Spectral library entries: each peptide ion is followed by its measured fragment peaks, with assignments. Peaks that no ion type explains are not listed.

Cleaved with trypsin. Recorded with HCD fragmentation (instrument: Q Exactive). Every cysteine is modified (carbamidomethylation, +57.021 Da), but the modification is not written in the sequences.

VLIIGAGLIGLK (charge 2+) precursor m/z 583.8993
-----
84.08=6 immonium K-NH3
86.10=100 immonium L/I
129.10=9 y1-H2O
130.09=3 y1-NH3
143.12=3 internal IG-CO
147.11=9 y1
171.11=2 internal IG
185.16=57 a2
199.18=18 internal LI-CO
213.16=73 b2
227.18=10 internal LI
242.15=2 internal IGA
260.20=2 y2
284.20=3 internal IIG
299.17=4 internal IGAG
317.22=12 y3
326.24=15 b3
341.22=3 internal GLIG
430.30=7 y4
543.39=1 y5
600.41=6 y6
671.45=4 y7
728.47=35 y8
841.55=27 y9
954.63=16 y10
1067.72=2 y11
-----
Posterior probability: 99%

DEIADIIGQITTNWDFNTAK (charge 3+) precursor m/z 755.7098
-----
157.13=2 internal IA-CO
159.09=7 immonium W
185.13=3 internal IA
186.09=23 internal GQ
197.13=3 internal IT-H2O
199.18=3 internal II-CO
201.12=10 y2-NH3
215.14=4 internal IT
216.10=3 internal TN
217.08=44 a2
218.15=6 y2
227.18=2 internal II
229.12=11 internal DI
245.08=100 b2
299.17=20 internal IGQ
300.16=34 internal IAD
319.20=10 y3
330.17=9 a3
342.20=3 internal DII
358.16=37 b3
400.22=2 internal GQIT
412.26=3 internal IIGQ
413.24=12 internal IADI
429.20=9 b4
433.24=8 y4
526.22=3 b5-H2O
544.23=23 b5
580.31=21 y5
629.32=6 a6
657.31=22 b6
695.33=21 y6
881.42=21 y7
955.47=2 b9
978.43=3 y8-NH3
995.46=18 y8
1096.51=20 y9
1179.55=2 y10-H2O
1180.53=6 y10-NH3
1197.55=33 y10
1310.63=8 y11
1478.70=6 y13-NH3
1495.72=5 y13
-----
Posterior probability: 99%

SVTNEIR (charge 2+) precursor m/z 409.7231
-----
60.05=6 a1
72.08=28 immonium V
74.06=13 immonium T
84.04=6 immonium E-H2O
86.10=65 immonium L/I
87.06=6 immonium N
102.06=2 immonium E
158.09=2 y1-NH3
159.11=100 a2
173.13=2 internal VT-CO
175.12=11 y1
187.11=15 b2
201.12=5 internal VT
216.10=4 internal TN
244.09=1 internal NE
271.18=2 y2-NH3
288.20=11 y2
345.14=3 internal TNE
400.72=2 precursor-H2O++
417.25=3 y3
514.26=2 y4-NH3
531.29=7 y4
615.31=1 y5-NH3
632.34=39 y5
-----
Posterior probability: 99%